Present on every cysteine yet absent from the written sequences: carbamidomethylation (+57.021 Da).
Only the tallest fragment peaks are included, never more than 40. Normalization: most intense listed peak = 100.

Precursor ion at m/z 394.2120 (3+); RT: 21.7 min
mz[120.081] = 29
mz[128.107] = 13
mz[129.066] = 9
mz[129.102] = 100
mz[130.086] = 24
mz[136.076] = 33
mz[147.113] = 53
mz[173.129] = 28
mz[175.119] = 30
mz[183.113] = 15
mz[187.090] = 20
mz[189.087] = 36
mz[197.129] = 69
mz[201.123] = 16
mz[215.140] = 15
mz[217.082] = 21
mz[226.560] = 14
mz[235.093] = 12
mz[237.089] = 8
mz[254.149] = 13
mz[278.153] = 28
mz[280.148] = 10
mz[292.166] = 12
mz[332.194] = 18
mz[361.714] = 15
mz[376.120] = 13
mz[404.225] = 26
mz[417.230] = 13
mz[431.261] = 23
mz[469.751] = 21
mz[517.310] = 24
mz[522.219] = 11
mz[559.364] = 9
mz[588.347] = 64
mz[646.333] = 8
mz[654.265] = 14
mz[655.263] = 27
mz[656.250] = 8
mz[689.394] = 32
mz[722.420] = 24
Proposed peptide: ELSEYKVGQK
Match confidence: firm
Modified residues: none; Monoisotopic mass: 1179.6136 Da; Matched intensity: 35%; Backbone bonds with an ion: 5 of 9; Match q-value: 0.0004; Organism: Fervidobacterium pennivorans
Peak labels: 129.102: y(1)-H2O, 130.086: y(1)-NH3, 136.076: immonium Y, 147.113: y(1), 215.140: a(2), 332.194: y(3), 361.714: y(6)++, 417.230: y(7)-H2O++, 431.261: y(4), 469.751: y(8)++, 722.420: y(6)
Likely co-fragmented peptide: VTALSAAR [z=2] - 175.119: y(1), 201.123: b(2), 404.225: y(4), 517.310: y(5), 588.347: y(6), 689.394: y(7)

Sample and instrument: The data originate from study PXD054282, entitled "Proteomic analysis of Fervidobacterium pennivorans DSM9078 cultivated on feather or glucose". Organism(s): Fervidobacterium pennivorans DSM 9078. Experimental condition: strain: DSM 9078; genome: CP003260. The protein sample was treated with trypsin for digestion. Spectrometer: Orbitrap Exploris 480.